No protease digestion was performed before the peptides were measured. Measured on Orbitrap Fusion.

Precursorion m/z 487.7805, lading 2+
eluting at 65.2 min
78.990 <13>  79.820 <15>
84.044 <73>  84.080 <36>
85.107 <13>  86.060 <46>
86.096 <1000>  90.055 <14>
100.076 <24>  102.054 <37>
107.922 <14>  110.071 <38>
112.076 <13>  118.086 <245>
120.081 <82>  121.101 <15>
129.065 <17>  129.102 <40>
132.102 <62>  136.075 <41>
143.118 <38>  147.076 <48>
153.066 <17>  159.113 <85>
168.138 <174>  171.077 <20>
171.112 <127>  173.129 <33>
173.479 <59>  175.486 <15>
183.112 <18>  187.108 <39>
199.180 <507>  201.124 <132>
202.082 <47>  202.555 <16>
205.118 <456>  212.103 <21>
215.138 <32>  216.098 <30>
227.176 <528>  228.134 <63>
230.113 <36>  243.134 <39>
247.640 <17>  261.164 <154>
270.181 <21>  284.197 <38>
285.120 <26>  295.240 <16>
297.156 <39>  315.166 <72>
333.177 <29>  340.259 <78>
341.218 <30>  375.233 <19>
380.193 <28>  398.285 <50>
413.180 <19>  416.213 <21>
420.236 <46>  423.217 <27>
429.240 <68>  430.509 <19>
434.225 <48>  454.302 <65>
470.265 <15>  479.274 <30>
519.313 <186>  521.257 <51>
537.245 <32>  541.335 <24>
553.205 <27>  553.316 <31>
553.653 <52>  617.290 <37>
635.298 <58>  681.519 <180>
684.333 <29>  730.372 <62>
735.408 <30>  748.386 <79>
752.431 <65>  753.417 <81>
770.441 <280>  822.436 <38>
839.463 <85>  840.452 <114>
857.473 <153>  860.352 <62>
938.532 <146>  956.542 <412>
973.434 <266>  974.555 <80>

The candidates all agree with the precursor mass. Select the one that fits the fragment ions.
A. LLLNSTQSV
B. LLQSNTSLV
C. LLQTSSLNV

A (LLLNSTQSV). b and y ions matched: 13 for A, 4 for B and 4 for C.

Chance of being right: 0.99
Ions assigned: y1 at 118.086; y2 at 205.118; y3 at 333.177; y4 at 434.225; y5 at 521.257; y6 at 635.298; y7 at 748.386; b2 at 227.176; b3 at 340.259; b4 at 454.302; b5 at 541.335; b7 at 770.441; b8 at 857.473; y1-18 at 100.076; y2-18 at 187.108; y3-18 at 315.166; y4-18 at 416.213; y6-18 at 617.290; y7-18 at 730.372; b7-18 at 752.431; b7-17 at 753.417; b8-18 at 839.463; b8-17 at 840.452; a2 at 199.180; p at 974.555; int. NS at 202.082; int. TQ-18 at 212.103; int. QS at 216.098; int. LN at 228.134; int. TQ at 230.113; int. LLN at 341.218; immonium Q-17 at 84.044; immonium L/I at 86.096